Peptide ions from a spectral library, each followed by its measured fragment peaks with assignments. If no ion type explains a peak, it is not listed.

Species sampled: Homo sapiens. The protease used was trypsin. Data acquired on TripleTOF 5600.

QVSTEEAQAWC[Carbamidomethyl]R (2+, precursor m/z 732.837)
200.14 55 a2
210.12 29 b2-H2O
228.14 20 b2
298.14 24 b3-NH3
318.12 34 y2-NH3
335.15 41 y2
521.23 82 y3
592.28 100 y4
703.31 20 y5-NH3
720.33 46 y5
723.82 66 precursor-H2O++
791.37 81 y6
903.40 21 y7-NH3
920.41 36 y7
1049.46 69 y8
1150.52 82 y9
1237.54 91 y10
Posterior probability: 0.99